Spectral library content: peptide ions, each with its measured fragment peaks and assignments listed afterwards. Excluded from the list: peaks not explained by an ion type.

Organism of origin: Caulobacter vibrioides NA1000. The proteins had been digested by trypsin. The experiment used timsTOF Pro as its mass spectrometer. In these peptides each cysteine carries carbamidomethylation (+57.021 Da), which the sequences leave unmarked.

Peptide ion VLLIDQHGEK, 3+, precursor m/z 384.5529
258.146 Th / 48 <y2-H2O>
291.139 Th / 32 <y5-NH3²⁺>
306.119 Th / 203 <int(HGE-H2O)>
315.166 Th / 56 <y3-H2O>
323.145 Th / 58 <int(QHG)>
324.130 Th / 147 <int(HGE)>
333.177 Th / 251 <y3>
342.203 Th / 36 <int(LID)>
357.167 Th / 33 <y6²⁺>
381.150 Th / 294 <int(DQH)>
438.171 Th / 193 <int(DQHG)>
452.224 Th / 171 <y4-H2O>
470.235 Th / 647 <y4>
494.235 Th / 104 <int(IDQH)>
580.283 Th / 240 <y5-H2O>
581.268 Th / 384 <y5-NH3>
598.292 Th / 235 <y5>
695.312 Th / 118 <y6-H2O>
696.294 Th / 103 <y6-NH3>
713.320 Th / 1000 <y6>
826.406 Th / 556 <y7>
939.495 Th / 136 <y8>
Probability correct: 0.99

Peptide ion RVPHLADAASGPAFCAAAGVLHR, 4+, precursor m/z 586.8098
302.189 Th / 81 <b5²⁺>
312.183 Th / 170 <y2>
425.263 Th / 284 <y3>
430.737 Th / 231 <b8²⁺>
466.262 Th / 131 <b9²⁺>
490.285 Th / 539 <b4>
506.318 Th / 76 <y4-H2O>
509.771 Th / 181 <b10²⁺>
529.281 Th / 299 <b11-H2O²⁺>
538.285 Th / 654 <b11²⁺>
575.377 Th / 126 <a5>
581.351 Th / 760 <y5>
603.370 Th / 86 <b5>
622.329 Th / 305 <b13²⁺>
635.358 Th / 135 <y6-NH3>
652.392 Th / 650 <y6>
695.865 Th / 206 <b14²⁺>
706.398 Th / 125 <y7-NH3>
723.428 Th / 1000 <y7>
777.446 Th / 98 <y8-NH3>
789.438 Th / 695 <b7>
794.467 Th / 707 <y8>
860.473 Th / 163 <b8>
937.471 Th / 137 <y9-NH3>
954.493 Th / 326 <y9>
1018.549 Th / 198 <b10>
1057.547 Th / 86 <b11-H2O>
1075.563 Th / 92 <b11>
1076.555 Th / 92 <b22-H2O²⁺>
Probability correct: 0.99

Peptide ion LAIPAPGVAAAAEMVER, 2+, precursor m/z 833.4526
254.152 Th / 15 <int(PGV)>
282.184 Th / 31 <int(AIP)>
298.217 Th / 44 <b3>
325.187 Th / 17 <int(APGV)>
395.268 Th / 34 <b4>
396.223 Th / 52 <int(PGVAA)>
403.222 Th / 10 <y3>
438.312 Th / 14 <a5>
466.301 Th / 50 <b5>
467.259 Th / 13 <int(PGVAAA)>
534.268 Th / 51 <y4>
636.328 Th / 52 <y13²⁺>
663.315 Th / 63 <y5>
684.850 Th / 429 <y14²⁺>
734.357 Th / 34 <y6>
805.392 Th / 124 <y7>
876.426 Th / 110 <y8>
929.439 Th / 10 <y9-H2O>
947.463 Th / 63 <y9>
1046.523 Th / 18 <y10>
1103.557 Th / 25 <y11>
1200.608 Th / 1000 <y12>
1271.637 Th / 15 <y13>
1368.697 Th / 55 <y14>
1481.779 Th / 175 <y15>
Probability correct: 0.99

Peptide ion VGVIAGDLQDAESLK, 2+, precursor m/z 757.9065
244.093 Th / 80 <int(AGD)>
256.164 Th / 224 <b3>
270.180 Th / 151 <int(GVI)>
341.219 Th / 281 <int(GVIA)>
341.256 Th / 176 <a4>
347.225 Th / 69 <y3>
369.249 Th / 165 <b4>
412.292 Th / 80 <a5>
440.283 Th / 243 <b5>
547.306 Th / 172 <y5>
612.335 Th / 114 <b7>
630.334 Th / 557 <y12²⁺>
662.335 Th / 221 <y6>
725.424 Th / 66 <b8>
773.372 Th / 113 <y7-NH3>
790.393 Th / 192 <y7>
903.477 Th / 240 <y8>
1018.499 Th / 290 <y9>
1075.524 Th / 1000 <y10>
1146.563 Th / 864 <y11>
1242.630 Th / 95 <y12-NH3>
1259.649 Th / 502 <y12>
1514.800 Th / 435 <precursor>
Probability correct: 0.99